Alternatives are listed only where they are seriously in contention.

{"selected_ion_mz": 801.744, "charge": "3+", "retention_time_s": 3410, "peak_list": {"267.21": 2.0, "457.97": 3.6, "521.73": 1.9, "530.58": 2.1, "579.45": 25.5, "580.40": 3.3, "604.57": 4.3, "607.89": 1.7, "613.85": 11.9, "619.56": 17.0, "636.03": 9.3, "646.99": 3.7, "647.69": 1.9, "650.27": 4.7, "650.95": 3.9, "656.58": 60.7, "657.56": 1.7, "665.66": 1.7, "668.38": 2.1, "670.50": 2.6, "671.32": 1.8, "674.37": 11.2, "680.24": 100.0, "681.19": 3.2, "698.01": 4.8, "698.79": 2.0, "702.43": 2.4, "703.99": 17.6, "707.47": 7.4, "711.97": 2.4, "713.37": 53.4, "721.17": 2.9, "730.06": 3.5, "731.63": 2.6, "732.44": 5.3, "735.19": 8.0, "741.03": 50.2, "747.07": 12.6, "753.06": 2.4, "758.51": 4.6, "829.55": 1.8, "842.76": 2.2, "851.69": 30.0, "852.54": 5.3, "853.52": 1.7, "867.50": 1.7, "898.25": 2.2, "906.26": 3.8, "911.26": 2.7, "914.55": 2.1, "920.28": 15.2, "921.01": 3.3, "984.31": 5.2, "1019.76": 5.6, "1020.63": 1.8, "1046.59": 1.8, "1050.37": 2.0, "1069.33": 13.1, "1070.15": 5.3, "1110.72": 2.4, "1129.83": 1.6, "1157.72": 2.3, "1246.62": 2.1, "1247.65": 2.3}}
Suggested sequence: [+304.2054]-GRLGPEQDLSTGADHQAVTF, probability 99%
Chemical formula: C96[13C]7H163N30[15N]O35
Calculated monoisotopic mass: 2402.2133 Da
Cleavages seen: 12 of 19
Peptide ends: one end was not made by the enzyme
Assigned peaks: y6 702.43, y10 1046.59, y12 1246.62, b6 914.55, b6 2+ 457.97, b8 1157.72, b8 2+ 579.45, b9 2+ 636.03, b11 2+ 730.06, b12 2+ 758.51, b14 2+ 851.69, b15 2+ 920.28, b15 3+ 613.85, b16 3+ 656.58, b17 2+ 1019.76, b17 3+ 680.24, b18 2+ 1069.33, b18 3+ 713.37, b19 3+ 747.07, b17-H2O 3+ or b17-NH3 3+ 674.37

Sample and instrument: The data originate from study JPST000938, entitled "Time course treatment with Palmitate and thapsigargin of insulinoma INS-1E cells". The sample under study is from Rattus rattus. The sample: material: INS-1E insulinoma cells; strain: INS-1E. The digest was prepared with trypsin. Acquired on LTQ Orbitrap Velos with CID. Fragment masses are of low resolution, good to about 0.5 m/z.